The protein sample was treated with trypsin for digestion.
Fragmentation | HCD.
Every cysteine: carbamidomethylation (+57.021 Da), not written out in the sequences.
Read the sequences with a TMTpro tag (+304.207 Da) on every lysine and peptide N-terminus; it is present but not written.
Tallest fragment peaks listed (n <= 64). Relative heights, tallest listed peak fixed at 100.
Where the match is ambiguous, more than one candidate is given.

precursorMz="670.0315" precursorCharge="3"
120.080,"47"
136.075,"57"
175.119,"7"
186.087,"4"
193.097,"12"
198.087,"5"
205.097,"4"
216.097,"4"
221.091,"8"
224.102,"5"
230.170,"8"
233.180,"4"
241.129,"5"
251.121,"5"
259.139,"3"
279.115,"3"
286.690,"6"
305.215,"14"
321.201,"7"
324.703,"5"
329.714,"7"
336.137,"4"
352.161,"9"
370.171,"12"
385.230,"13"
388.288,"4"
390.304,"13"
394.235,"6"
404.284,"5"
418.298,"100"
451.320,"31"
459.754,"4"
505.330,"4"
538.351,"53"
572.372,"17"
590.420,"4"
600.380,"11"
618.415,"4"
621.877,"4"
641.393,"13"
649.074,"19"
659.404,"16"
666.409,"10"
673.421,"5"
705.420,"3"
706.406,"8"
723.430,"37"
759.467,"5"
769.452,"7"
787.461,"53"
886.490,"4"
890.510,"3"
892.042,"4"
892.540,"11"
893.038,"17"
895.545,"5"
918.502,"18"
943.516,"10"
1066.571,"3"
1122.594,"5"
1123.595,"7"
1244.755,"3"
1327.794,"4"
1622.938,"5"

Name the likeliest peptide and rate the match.
LPGSQMFGYGQSK
Estimated confidence: 99%

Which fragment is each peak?
418.298: b1 | 136.075: imm(Y) | 538.351: y2 | 787.461: b5 | 120.080: imm(F) | 723.430: y4 | 451.320: y1 | 918.502: b6 | 572.372: b3 | 659.404: b4 | 305.215: tag ion | 641.393: b4-H2O | 390.304: a1 | 193.097: int(GY-CO) | 370.171: int(PGSQ) | 943.516: y6 | 666.409: y3 | 706.406: y4-NH3 | 221.091: int(GY) | 769.452: b5-H2O | 1123.595: b8 iso1 | 324.703: y3-H2O++ | 759.467: a5 | 1122.594: b8 | 251.121: int(MF-CO) | 198.087: int(SQ-H2O) | 886.490: y5 | 205.097: int(FG) | 186.087: int(GQ) | 216.097: int(SQ) | 336.137: int(MFG) | 705.420: y4-H2O | 279.115: int(MF) | 890.510: a6

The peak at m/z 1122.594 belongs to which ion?
m/z 1122.594, ion b8, the first 8 residues (LPGSQMFG), charge 1+.

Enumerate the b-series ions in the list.
b1, b3, b4, b5, b6 and b8.